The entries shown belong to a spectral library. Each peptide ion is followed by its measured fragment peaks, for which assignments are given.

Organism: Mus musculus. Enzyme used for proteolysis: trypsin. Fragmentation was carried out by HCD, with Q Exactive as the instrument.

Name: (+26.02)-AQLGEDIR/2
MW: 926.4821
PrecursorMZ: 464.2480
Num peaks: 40
70.0657 42 a1
72.0813 15
84.0448 5 imm(E-18)
84.0812 8
86.0968 28 imm(L/I)
87.0444 12
98.0603 3 b1
101.0712 5 imm(Q)
102.0551 5 imm(E)
110.0715 4
112.1121 4
115.0867 59
120.0808 3
127.0865 4
129.1021 6
130.0861 4
136.0756 5
147.1125 4
155.0811 16
158.0922 4 y1-17
166.0499 6
175.1186 23 y1
181.0971 5
183.0761 18
198.1234 31 a2
201.1229 6
205.0328 16
223.1435 6
226.1182 66 b2
271.1765 4 y2-17
288.2026 100 y2
302.0984 4 int GED
403.2297 6 y3
415.1819 4 int LGED
455.7332 3 parent-17^2
514.2986 3
589.2939 32 y5
623.2651 4 b6-17
702.3774 45 y6
813.4114 6 y7-17
Est. probability: 0.90

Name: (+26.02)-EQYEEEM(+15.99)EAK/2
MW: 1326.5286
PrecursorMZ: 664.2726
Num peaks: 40
102.0551 12 imm(E)
110.0602 17
128.0704 19 a1
129.1021 12 y1-18
130.0861 13 y1-17
136.0753 19 imm(Y)
147.1122 18 y1
155.0812 47
156.0654 7 b1
173.0918 100
175.1183 8
205.1073 9
205.1189 79
218.1490 20 y2
238.1183 10
241.0813 13
256.1286 39 a2
266.1133 23 b2-18
273.1225 18
284.1235 99 b2
293.1126 9 int YE
302.8777 14
388.1160 7 int EEM(+15.99)-18
406.1287 7 int EEM(+15.99)
430.2287 12 y4-64
447.1869 12 b3
494.2275 11 y4
559.2712 10 y5-64
600.3094 10
623.2689 16 y5
623.7572 8
688.3144 16 y6-64
752.3116 18 y6
799.3516 8
817.3558 23 y7-64
863.3430 8 y7-18
881.3560 31 y7
884.4431 10
980.4182 50 y8-64
1044.4185 44 y8
Est. probability: 0.90